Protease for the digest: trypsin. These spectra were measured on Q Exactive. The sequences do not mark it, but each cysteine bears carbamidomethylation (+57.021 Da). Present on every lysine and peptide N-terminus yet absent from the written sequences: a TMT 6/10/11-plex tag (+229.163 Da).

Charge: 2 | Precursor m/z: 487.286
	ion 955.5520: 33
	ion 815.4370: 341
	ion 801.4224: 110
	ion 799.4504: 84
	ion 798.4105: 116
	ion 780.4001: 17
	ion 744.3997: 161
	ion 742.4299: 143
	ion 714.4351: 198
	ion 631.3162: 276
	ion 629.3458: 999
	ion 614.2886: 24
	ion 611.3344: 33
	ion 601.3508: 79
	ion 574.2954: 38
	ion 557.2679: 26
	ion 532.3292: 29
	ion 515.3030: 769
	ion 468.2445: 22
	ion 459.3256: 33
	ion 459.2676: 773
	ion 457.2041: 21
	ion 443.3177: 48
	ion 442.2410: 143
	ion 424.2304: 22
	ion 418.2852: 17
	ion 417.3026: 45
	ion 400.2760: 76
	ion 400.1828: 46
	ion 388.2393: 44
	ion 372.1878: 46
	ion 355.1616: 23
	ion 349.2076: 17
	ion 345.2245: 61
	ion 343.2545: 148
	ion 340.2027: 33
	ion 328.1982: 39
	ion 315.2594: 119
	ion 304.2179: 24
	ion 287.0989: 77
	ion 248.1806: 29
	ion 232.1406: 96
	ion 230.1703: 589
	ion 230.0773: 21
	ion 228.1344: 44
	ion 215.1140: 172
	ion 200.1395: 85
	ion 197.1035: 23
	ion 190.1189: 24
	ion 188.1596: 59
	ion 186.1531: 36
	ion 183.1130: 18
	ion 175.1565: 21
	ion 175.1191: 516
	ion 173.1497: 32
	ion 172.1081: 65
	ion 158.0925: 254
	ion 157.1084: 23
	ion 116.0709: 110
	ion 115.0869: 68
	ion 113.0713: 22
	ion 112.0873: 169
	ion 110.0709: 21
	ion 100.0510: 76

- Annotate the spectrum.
  629.3458  b4
459.2676  y4
515.3030  b3
230.1703  cleaved tag
175.1191  y1
631.3162  y6
158.0925  y1-NH3
714.4351  a5
215.1140  y2-NH3
112.0873  imm. R-NH3
343.2545  b1
442.2410  y4-NH3
742.4299  b5
315.2594  a1
232.1406  y2
200.1395  int(NI-CO)
799.4504  b6
601.3508  a4
287.0989  int(GDN)
400.2760  b2
345.2245  y3
400.1828  int(GDNI)
228.1344  int(NI)
328.1982  y3-NH3
574.2954  y5
611.3344  b4-H2O
557.2679  y5-NH3
614.2886  y6-NH3
157.1084  y1-H2O
230.0773  int(DN)

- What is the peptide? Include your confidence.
  LGDNIGR
Estimated confidence: 0.99
Next best: none in contention

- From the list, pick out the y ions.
  y1, y2, y3, y4, y5 and y6.

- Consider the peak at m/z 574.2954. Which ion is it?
  m/z 574.2954 corresponds to y5, i.e. the last 5 residues (DNIGR), charge 1+.

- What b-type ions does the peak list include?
  b1, b2, b3, b4, b5 and b6.